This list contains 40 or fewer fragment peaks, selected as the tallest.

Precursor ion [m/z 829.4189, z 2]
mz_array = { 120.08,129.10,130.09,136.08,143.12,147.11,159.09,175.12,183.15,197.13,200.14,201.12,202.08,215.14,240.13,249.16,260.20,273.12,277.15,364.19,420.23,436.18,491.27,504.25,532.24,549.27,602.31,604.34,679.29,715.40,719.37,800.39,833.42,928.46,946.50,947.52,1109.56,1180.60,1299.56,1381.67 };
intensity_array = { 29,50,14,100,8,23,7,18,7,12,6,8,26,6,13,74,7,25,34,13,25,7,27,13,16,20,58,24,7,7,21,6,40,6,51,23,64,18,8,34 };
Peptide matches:
1. LYSNAYLNDLAGCIK: very strong
Mods: none
Chemical formula: C74H116N18O23S
Precursor mass error: +3.1 ppm
Bond coverage: 12 of 14
Protein: Aldehyde dehydrogenase 1A1 (ALDH1A1, P00352)
Residues: 114-128
Organism: Homo sapiens
Order taken from the database: L1-Y2, G12-C13
Annotated peaks:
y(1) 147.11
y(2) 260.20
y(4) 420.23
y(5) 491.27
y(6) 604.34
y(7) 719.37
y(8) 833.42
y(9) 946.50
y(10) 1109.56
y(11) 1180.60
y(13) 1381.67
b(2) 277.15
b(3) 364.19
b(5) 549.27
y(1)-H2O 129.10
y(1)-NH3 130.09
b(5)-NH3 532.24
a(2) 249.16
internal SN 202.08
internal SNA 273.12
internal YSNA 436.18
immonium Y 136.08

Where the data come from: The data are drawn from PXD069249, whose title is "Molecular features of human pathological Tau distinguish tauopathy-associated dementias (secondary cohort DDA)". Sample organism: Homo sapiens. Brain homogenised, sarkosyl-insoluble fraction isolated, FASP digestion with trypsin, C18 desalting; nanoLC (120 min gradient, C18) on Q Exactive, label-free DDA with HCD. Sample details: material: brain tissue, Brodmann area 39; extract: sarkosyl-insoluble fraction; clinical group: progressive supranuclear palsy. Enzyme used for proteolysis: trypsin. Acquired on Q Exactive HF with HCD.